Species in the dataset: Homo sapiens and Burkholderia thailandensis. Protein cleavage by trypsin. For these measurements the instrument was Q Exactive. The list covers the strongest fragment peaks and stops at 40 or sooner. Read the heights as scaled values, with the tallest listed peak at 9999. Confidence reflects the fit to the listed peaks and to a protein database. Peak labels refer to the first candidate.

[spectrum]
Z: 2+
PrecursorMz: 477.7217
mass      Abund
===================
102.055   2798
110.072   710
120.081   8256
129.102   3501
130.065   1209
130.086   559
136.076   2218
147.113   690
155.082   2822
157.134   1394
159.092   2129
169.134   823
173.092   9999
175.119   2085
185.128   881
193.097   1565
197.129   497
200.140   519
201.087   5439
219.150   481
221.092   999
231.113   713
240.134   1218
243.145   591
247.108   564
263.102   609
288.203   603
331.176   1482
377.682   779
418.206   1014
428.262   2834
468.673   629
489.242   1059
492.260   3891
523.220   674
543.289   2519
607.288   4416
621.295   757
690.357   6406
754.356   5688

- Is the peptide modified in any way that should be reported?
  Reportable modification: yes; oxidation on M6.

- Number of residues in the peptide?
  8 residues long.

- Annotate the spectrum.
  {"y1 +R": 175.119, "y2 +L": 288.203, "y4 +GM[+15.9949]": 492.260, "y5 +D": 607.288, "y6 +F": 754.356, "y6++": 377.682, "b2 +AE": 201.087, "y4-CH4SO": 428.262, "y5-CH4SO": 543.289, "y6-CH4SO": 690.357, "a2": 173.092, "internal FD": 263.102, "imm E": 102.055, "imm F": 120.081}

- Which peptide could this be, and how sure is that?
  * AEFDGM[+15.9949]LR	0.99

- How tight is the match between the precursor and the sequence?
  The calculated m/z is 477.7211, so the error is +1.2 ppm.

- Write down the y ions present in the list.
  y1, y2, y4, y5 and y6.